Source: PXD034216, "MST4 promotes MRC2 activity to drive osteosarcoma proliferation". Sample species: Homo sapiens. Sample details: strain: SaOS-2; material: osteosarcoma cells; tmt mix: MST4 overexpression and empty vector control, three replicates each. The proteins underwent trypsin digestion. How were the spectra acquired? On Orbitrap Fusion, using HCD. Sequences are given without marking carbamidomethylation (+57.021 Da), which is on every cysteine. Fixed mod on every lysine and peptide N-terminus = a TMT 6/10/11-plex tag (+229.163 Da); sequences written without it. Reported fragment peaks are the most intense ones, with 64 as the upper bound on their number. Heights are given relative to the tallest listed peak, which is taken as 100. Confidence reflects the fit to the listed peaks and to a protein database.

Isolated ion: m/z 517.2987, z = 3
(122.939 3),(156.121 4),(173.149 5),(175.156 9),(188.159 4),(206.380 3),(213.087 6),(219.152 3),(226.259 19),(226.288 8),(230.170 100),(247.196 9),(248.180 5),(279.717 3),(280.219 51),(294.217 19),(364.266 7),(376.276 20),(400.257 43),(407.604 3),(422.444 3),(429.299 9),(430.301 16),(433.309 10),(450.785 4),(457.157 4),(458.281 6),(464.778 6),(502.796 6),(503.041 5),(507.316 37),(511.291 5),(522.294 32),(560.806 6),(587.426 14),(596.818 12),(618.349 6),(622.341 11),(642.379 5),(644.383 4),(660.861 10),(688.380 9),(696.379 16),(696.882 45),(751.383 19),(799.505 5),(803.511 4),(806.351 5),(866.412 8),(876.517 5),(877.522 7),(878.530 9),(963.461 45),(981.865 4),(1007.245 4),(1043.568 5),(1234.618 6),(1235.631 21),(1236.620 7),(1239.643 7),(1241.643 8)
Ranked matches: {"KPDEDMK": "99%"}
Mods: only the fixed ones
Bonds covered: 6 of 6
Protein match: Nuclear pore complex protein Nup98-Nup96 (NUP98, P52948)
Location: 1207-1213
Observed mass: 1548.874 Da
Fragment matches: 230.17 -> intact tag, 294.22 -> b1^2, 376.28 -> y1, 400.26 -> b3^2, 457.16 -> internal PDED, 464.78 -> b4^2, 507.32 -> y2, 511.29 -> precursor-H2O^3, 522.29 -> b5^2, 587.43 -> b1, 622.34 -> y3, 751.38 -> y4, 799.51 -> b3, 866.41 -> y5, 963.46 -> y6, 1043.57 -> b5